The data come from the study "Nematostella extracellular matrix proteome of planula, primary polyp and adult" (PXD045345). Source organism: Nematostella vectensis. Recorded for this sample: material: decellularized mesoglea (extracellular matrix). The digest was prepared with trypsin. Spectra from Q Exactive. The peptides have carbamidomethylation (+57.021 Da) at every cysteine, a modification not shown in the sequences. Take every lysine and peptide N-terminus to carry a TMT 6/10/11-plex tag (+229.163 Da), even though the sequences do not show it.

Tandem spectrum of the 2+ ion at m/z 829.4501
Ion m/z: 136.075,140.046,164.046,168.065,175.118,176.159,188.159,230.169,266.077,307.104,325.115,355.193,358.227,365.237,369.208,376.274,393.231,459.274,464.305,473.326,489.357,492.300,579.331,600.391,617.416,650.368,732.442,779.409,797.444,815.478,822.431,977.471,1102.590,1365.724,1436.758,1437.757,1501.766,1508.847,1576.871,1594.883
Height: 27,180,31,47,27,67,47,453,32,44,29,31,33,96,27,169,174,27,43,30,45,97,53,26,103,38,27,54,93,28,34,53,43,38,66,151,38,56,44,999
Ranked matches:
  YVSAEM(ox)DQLK (prob. 99%)
Molecular formula: C67[13C]8H122N14[15N]2O23S | Calculated mass: 1656.8799 Da | Mass error: +3.5 ppm | Matched intensity: 44% | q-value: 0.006 | From protein: Dynein heavy chain, cytoplasmic (NEMVEDRAFT_v1g241316, A7RXA1) | Protein's organism: Nematostella vectensis
Explained peaks: [(376.274, "y1"), (489.357, "y2"), (617.416, "y3"), (732.442, "y4"), (393.231, "b1"), (492.300, "b2"), (579.331, "b3"), (650.368, "b4"), (779.409, "b5"), (600.391, "y3-NH3"), (815.478, "y5-CH4SO"), (1102.590, "y8-CH4SO"), (977.471, "b7-CH4SO"), (365.237, "a1"), (464.305, "a2"), (797.444, "prec-CH4SO^2+"), (136.075, "immonium Y"), (230.169, "intact tag")]